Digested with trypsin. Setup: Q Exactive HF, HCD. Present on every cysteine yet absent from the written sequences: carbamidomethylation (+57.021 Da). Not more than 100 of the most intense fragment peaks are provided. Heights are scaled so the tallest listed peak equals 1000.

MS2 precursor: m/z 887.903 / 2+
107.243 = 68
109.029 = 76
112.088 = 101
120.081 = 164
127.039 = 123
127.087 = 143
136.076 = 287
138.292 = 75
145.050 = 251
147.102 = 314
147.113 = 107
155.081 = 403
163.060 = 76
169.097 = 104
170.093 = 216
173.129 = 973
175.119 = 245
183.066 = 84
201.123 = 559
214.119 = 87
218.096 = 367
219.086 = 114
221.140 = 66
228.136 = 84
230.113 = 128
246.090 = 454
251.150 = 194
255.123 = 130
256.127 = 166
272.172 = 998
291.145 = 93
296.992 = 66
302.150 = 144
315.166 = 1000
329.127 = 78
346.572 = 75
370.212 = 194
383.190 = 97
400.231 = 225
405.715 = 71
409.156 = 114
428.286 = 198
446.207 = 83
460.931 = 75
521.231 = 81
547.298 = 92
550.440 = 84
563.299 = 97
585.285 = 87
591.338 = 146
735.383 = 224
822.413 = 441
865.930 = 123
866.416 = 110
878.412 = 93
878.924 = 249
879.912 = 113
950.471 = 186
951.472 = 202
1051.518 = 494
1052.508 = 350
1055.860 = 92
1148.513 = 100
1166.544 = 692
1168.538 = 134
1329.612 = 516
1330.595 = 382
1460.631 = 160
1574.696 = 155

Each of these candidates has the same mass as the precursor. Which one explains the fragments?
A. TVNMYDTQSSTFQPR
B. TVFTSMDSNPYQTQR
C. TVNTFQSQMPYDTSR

It is A, TVNMYDTQSSTFQPR. Matching b and y ions: 14 for A, 3 for B and 5 for C.

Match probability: 0.90
Labelled peaks:
- 175.119: y_1
- 272.172: y_2
- 400.231: y_3
- 547.298: y_4
- 735.383: y_6
- 822.413: y_7
- 950.471: y_8
- 1051.518: y_9
- 1166.544: y_10
- 1329.612: y_11
- 1574.696: y_13
- 201.123: b_2
- 315.166: b_3
- 446.207: b_4
- 173.129: a_2
- 214.119: int. VN
- 218.096: int. NM-28
- 230.113: int. TQ
- 246.090: int. NM
- 409.156: int. NMY
- 112.088: R-17 immonium
- 120.081: F immonium
- 136.076: Y immonium
- 951.472: y_8 M+1